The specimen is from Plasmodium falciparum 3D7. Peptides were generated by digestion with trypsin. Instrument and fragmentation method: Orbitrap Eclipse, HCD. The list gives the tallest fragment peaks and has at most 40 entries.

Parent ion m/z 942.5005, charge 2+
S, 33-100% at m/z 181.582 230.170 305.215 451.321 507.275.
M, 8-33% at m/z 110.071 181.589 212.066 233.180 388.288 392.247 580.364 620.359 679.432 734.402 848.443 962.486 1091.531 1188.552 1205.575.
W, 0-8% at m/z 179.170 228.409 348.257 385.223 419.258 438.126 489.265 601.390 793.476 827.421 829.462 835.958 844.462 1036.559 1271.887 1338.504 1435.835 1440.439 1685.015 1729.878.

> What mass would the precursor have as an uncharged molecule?
Evaluating 2 × (m/z − 1.00728) gives 1882.986 Da.

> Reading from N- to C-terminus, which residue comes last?
Lysine (K)

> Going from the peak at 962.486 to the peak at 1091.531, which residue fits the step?
For a gap of 129.045, the match is glutamate (E), with residue mass 129.043.

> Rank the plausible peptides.
[TMTpro]-SDINNNENVEK[TMTpro]
P(correct): 99%

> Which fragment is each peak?
whole tag = 305.215; b1 = 392.247; y1 = 451.321; b2-H2O = 489.265; b2 = 507.275; y2 = 580.364; b3 = 620.359; y3 = 679.432; b4 = 734.402; y4 = 793.476; b5 = 848.443; b6 = 962.486; y6 = 1036.559; b7 = 1091.531; b8-NH3 = 1188.552; b8 = 1205.575

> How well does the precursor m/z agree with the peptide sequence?
-0.9 ppm, based on a calculated m/z of 942.5014.

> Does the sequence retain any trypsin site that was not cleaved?
The peptide contains none.

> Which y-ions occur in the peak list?
y1, y2, y3, y4 and y6.

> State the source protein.
Uncharacterized protein (PF3D7_0714200, Q8IBV5), residues 1047 to 1057.